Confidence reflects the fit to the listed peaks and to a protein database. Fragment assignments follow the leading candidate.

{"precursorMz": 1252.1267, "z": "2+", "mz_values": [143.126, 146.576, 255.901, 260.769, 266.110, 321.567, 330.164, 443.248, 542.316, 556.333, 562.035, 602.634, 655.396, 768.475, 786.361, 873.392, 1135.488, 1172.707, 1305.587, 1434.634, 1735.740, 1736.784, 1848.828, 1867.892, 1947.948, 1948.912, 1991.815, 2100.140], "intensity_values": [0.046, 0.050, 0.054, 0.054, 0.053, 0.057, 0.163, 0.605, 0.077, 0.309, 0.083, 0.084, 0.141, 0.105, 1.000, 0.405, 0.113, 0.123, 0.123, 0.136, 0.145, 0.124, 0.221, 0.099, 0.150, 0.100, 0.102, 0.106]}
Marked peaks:
786.361: y8
873.392: y9 +S
1135.488: y11 +FD
1305.587: y13 +GL
1434.634: y14 +E
1735.740: y17 +SDV
1848.828: y18 +L
330.164: b3 +TDL
443.248: b4 +L
556.333: b5 +I
655.396: b6 +V
768.475: b7 +L
Best match: TDLLIVLSDVEGLFDSPPGSDDAK, probability 90%
Modified residues: none
Theoretical neutral mass: 2502.2377 Da
Share of listed intensity explained: 72%
Cleavages seen: 10 of 23
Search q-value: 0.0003
Taxon: Homo sapiens
Neutral mass: 2502.239 Da
Residues the ladder does not order: T1-L3, S8-V10, G12-L13, F14-D15, P17-K24

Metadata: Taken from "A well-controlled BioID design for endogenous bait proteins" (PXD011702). Sampled organism(s): Homo sapiens. The study develops a BioID proximity-labelling design for endogenous p53 in which a T2A-BirA* module is knocked into the TP53 locus and a base editor converts T2A cleavage into a p53-BirA* fusion, giving isogenic control and bait populations. Endogenous-design samples are compared with forced overexpression of p53-BirA* and parental controls by label-free quantification after doxorubicin treatment, in biological triplicate. Peptides were produced with trypsin as the protease. The instrument in this experiment was Q Exactive. Multiply charged fragments may be listed at their singly charged m/z, since the data were charge-deconvoluted.